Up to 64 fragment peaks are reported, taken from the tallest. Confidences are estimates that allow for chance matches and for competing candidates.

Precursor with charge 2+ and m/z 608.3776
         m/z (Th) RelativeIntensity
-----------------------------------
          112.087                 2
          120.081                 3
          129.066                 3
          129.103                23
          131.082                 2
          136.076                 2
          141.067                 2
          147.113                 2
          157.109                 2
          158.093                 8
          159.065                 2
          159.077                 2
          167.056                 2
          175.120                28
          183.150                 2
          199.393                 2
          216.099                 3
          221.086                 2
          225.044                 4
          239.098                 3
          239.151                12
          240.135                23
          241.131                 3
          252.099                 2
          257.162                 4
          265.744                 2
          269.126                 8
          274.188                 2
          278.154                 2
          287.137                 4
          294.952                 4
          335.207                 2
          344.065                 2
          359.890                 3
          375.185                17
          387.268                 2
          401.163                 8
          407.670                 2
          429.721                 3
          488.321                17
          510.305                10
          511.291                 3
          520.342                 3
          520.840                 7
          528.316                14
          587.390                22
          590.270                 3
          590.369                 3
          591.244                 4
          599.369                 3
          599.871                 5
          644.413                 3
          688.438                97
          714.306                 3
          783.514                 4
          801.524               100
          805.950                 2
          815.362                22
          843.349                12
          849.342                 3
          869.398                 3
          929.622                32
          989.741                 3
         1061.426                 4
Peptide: ASQKLTVTIVR [99%]
Chemical formula: C53H98N16O16 | Calculated monoisotopic mass: 1214.7347 Da | Precursor mass error: +4.9 ppm | Intensity explained: 64% | Protein: Synaptotagmin-16 (SYT16, Q17RD7) | Protein's organism: Homo sapiens
Explained peaks: 112.087: imm R-NH3, 131.082: a2, 141.067: b2-H2O, 157.109: y1-H2O, 158.093: y1-NH3, 159.077: b2, 175.120: y1, 216.099: SQ internal, 257.162: y2-NH3, 269.126: b3-H2O, 274.188: y2, 287.137: b3, 488.321: y4, 510.305: b5-H2O, 511.291: b5-NH3, 520.342: y9-H2O²⁺, 528.316: b5, 587.390: y5, 599.369: prec-H2O²⁺, 688.438: y6, 783.514: y7-H2O, 801.524: y7, 929.622: y8

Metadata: Source species: Homo sapiens. Ion dissociation was performed by HCD.